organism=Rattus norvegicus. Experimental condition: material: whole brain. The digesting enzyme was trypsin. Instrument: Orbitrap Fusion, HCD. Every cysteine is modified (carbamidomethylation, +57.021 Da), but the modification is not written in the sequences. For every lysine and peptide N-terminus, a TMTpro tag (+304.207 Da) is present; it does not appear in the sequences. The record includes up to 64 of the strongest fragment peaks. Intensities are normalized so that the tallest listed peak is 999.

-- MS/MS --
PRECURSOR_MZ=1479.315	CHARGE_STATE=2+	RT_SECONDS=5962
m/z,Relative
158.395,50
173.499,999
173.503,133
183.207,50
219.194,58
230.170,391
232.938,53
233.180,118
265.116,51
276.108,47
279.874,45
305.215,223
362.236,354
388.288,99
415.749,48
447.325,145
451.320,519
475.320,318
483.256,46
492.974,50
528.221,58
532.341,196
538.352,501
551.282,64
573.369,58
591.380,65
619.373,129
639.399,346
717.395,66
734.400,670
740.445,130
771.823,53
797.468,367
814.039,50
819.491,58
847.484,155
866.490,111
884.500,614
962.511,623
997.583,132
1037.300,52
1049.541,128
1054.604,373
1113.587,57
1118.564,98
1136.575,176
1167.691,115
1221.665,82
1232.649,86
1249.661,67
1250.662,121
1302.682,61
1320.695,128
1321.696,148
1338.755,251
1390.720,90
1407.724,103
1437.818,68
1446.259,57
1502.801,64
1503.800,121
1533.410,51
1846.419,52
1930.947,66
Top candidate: GLGSDLDSSLASLVGNLGISGTTSK
Est. probability: 99%
Mods: only the fixed ones
Theoretical neutral mass: 2956.6214 Da
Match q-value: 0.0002
Protein: Clathrin coat assembly protein AP180 (Snap91, Q05140)
Position in protein: 764-788
Species: Rattus norvegicus
Neutral mass: 2956.615 Da
Stretches of unproven order: G15-N16
Assigned peaks: 734.40 b5, 962.51 b7, 884.50 y6, 451.32 y1, 538.35 y2, 1054.60 y8, 797.47 y5, 362.24 b1, 639.40 y3, 475.32 b2, 1338.76 y11, 305.22 tag ion, 532.34 b3, 1136.58 b9, 847.48 b6, 1321.70 b11 M+1, 447.33 a2, 997.58 y7, 740.45 y4, 619.37 b4, 1049.54 b8, 1320.70 b11, 1167.69 y9, 866.49 y6-H2O, 1407.72 b12, 1118.56 b9-H2O, 1221.67 a10, 1437.82 y12, 1249.66 b10, 591.38 a4, 1502.80 b13-H2O, 1302.68 b11-H2O, 819.49 a6